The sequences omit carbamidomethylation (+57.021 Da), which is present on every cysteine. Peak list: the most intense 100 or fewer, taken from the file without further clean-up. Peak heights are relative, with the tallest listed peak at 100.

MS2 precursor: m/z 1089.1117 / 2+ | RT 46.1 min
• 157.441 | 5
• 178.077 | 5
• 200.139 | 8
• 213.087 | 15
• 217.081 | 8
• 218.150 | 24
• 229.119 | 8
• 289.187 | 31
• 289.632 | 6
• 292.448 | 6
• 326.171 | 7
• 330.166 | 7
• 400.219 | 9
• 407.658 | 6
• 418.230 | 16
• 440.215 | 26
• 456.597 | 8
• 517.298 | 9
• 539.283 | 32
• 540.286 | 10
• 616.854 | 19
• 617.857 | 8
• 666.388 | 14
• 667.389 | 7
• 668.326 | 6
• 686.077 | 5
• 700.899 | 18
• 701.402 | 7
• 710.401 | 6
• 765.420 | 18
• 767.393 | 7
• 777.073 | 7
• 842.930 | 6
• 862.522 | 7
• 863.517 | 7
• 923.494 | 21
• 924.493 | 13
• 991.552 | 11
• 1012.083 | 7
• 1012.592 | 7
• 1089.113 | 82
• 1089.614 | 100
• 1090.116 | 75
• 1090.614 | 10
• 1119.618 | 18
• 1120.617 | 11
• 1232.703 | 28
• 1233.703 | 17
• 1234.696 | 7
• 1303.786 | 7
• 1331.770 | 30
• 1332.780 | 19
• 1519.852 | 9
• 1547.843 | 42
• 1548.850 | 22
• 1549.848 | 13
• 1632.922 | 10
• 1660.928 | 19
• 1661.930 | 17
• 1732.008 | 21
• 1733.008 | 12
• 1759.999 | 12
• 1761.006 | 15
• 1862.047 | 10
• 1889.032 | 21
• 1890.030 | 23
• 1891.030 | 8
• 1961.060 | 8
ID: (+26)-EGLNVEVRPVIVSELVEAAK
Confidence: very likely
Modified residues: an acetaldehyde adduct on the N-terminus | Matched intensity: 88% | Cleavages seen: 15 of 19 | Protein match: Branched-chain-amino-acid aminotransferase (Fjoh_4770, A5FAK5) | Taxon: Flavobacterium johnsoniae | Neutral mass: 2176.209 Da
Fragment annotation:
1089.614  prec^2+ isotope
1089.113  prec^2+
1090.116  prec^2+ 2nd isotope
1547.843  b(14)
539.283  b(5)
289.187  y(3)
1331.770  b(12)
1232.703  b(11)
440.215  b(4)
218.150  y(2)
1890.030  b(17) isotope
1548.850  b(14) isotope
923.494  b(8)
1889.032  b(17)
1732.008  a(16)
616.854  b(11)^2+
1332.780  b(12) isotope
1660.928  b(15)
700.899  b(13)-H2O^2+
1119.618  b(10)
765.420  b(14)-H2O^2+
1233.703  b(11) isotope
1661.930  b(15) isotope
418.230  y(4)
213.087  b(2)
1761.006  b(16) isotope
666.388  b(12)^2+
924.493  b(8) isotope
1549.848  b(14) 2nd isotope
1733.008  a(16) isotope
1759.999  b(16)
1120.617  b(10) isotope
1090.614  prec^2+ 3rd isotope
540.286  b(5) isotope
1632.922  a(15)
1519.852  a(14)
517.298  y(5)
400.219  y(4)-H2O
1891.030  b(17) 2nd isotope
200.139  y(2)-H2O
217.081  internal SE
229.119  internal VE
330.166  internal SEL
1234.696  b(11) 2nd isotope
326.171  b(3)
767.393  b(7)
701.402  b(13)-H2O^2+ isotope
668.326  b(6)

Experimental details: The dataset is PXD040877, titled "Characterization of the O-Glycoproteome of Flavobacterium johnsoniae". This sample is of Flavobacterium johnsoniae UW101 origin. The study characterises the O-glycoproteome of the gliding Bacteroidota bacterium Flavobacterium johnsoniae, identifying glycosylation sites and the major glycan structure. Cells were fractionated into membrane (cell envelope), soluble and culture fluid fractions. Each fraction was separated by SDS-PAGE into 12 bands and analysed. Recorded for this sample: strain: UW101; extract: SDS-PAGE gel bands, trypsin digest. Protease for the digest: trypsin. The instrument used was Orbitrap Fusion Lumos.